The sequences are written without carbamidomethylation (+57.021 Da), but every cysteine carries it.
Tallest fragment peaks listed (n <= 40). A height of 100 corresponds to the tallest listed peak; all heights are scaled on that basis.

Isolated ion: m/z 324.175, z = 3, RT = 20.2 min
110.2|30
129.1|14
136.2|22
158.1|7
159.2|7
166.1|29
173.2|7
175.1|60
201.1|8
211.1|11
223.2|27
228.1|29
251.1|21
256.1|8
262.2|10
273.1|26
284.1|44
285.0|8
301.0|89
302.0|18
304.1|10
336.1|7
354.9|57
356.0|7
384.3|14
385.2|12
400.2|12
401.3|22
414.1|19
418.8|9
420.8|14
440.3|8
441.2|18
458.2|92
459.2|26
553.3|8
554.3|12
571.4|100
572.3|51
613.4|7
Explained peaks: 175.1 -> y1 +R, 304.1 -> y2 +E, 401.3 -> y3 +P, 458.2 -> y4 +G, 571.4 -> y5 +L, 354.9 -> y6^2+ +H, 400.2 -> b3 +VYH, 158.1 -> y1-NH3, 441.2 -> y4-NH3, 553.3 -> y5-H2O, 459.2 -> y4 M+1, 572.3 -> y5 M+1
Rank 1: VYHLGPER
How sure: 99%
Other contenders: none found
Mods: none; Backbone bonds with an ion: 6 of 7; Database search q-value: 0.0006; Observed mass: 969.503 Da; Residues the ladder does not order: V1-Y2

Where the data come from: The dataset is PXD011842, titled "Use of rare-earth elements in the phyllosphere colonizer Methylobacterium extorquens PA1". Source species: Methylorubrum extorquens PA1. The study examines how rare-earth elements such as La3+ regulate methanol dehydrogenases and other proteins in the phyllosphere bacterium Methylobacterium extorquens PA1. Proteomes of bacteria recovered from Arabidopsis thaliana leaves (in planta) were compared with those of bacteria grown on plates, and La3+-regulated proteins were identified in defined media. Experimental condition: strain: PA1; material: bacterial cells. Protease: trypsin. The peptide ions were fragmented by HCD; the mass spectrometer was Orbitrap Fusion. Fragments were measured at unit resolution, so match them within 0.5 m/z.